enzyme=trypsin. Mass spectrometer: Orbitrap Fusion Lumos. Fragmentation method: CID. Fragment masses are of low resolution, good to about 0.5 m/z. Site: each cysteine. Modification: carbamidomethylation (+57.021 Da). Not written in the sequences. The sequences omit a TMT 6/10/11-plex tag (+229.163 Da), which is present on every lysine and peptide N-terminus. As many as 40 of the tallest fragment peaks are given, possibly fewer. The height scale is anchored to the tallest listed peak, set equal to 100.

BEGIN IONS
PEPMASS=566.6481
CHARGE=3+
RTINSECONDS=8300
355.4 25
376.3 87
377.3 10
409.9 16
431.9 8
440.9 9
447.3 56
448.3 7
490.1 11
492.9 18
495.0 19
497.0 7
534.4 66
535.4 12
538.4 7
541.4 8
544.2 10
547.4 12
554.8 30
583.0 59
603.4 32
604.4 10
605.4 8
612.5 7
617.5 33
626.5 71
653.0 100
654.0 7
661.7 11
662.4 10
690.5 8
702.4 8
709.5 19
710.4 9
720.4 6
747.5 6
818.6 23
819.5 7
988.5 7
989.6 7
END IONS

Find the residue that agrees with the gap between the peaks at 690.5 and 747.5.
The interval measures 57.0 and matches glycine (G), residue mass 57.0.

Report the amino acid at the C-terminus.
Lysine, written K.

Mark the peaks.
376.3: y1
447.3: y2
534.4: y3
605.4: y4
720.4: y5
440.9: y6 2+
603.4: b3
690.5: b4
747.5: b5
818.6: b6
409.9: b6 2+
490.1: b7 2+
547.4: b8 2+
583.0: b9 2+
626.5: b10 2+
661.7: b11 2+
702.4: y5-H2O
431.9: y6-H2O 2+
538.4: b8-H2O 2+
617.5: b10-H2O 2+
653.0: b11-H2O 2+
377.3: y1 M+1
448.3: y2 M+1
535.4: y3 M+1
604.4: b3 M+1
819.5: b6 M+1

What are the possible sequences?
LFISGACDASAK (confidence 0.99)